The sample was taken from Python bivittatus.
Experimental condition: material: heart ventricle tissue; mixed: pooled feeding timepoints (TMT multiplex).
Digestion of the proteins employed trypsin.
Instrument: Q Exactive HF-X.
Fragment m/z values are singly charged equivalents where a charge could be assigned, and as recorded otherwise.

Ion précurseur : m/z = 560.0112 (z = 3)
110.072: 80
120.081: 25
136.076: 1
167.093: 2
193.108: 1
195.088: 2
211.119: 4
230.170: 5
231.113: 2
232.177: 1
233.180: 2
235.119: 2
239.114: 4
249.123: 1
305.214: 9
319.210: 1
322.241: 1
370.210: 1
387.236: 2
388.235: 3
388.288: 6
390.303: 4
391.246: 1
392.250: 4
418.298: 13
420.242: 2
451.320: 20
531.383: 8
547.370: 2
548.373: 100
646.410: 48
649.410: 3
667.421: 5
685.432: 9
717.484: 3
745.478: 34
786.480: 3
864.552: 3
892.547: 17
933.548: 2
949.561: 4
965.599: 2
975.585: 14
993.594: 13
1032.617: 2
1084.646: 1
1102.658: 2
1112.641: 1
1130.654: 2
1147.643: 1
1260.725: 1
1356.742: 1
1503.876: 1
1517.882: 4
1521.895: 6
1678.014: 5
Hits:
1. [+304.2071]-LIDVFTHPK[+304.2071] [confident]
Mods: a TMTpro tag on the N-terminus and a TMTpro tag on K9
Elemental formula: C67[13C]14H130N14[15N]4O19
Monoisotopic mass: 1677.0111 Da
Mass error: +0.4 ppm
Matched intensity: 88%
Bonds covered: 8 of 8
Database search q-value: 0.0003
Protein's organism: Python bivittatus
Precursor neutral mass: 1677.012 Da
Residues whose order the peaks leave open: none
Peaks accounted for:
110.072: 80 immonium H
120.081: 25 immonium F
136.076: 1 none
167.093: 2 none
193.108: 1 none
195.088: 2 none
211.119: 4 TH-CO internal
230.170: 5 none
231.113: 2 FT-H2O internal
232.177: 1 none
233.180: 2 none
235.119: 2 HP internal
239.114: 4 TH internal
249.123: 1 FT internal
305.214: 9 intact tag
319.210: 1 none
322.241: 1 none
370.210: 1 none
387.236: 2 none
388.235: 3 none
388.288: 6 none
390.303: 4 a1
391.246: 1 none
392.250: 4 none
418.298: 13 b1
420.242: 2 none
451.320: 20 y1
531.383: 8 b2
547.370: 2 none
548.373: 100 y2
646.410: 48 b3
649.410: 3 none
667.421: 5 y3-H2O
685.432: 9 y3
717.484: 3 a4
745.478: 34 b4
786.480: 3 y4
864.552: 3 a5
892.547: 17 b5
933.548: 2 y5
949.561: 4 none
965.599: 2 a6
975.585: 14 b6-H2O
993.594: 13 b6
1032.617: 2 y6
1084.646: 1 none
1102.658: 2 a7
1112.641: 1 b7-H2O
1130.654: 2 b7
1147.643: 1 y7
1260.725: 1 y8
1356.742: 1 none
1503.876: 1 none
1517.882: 4 none
1521.895: 6 none
1678.014: 5 parent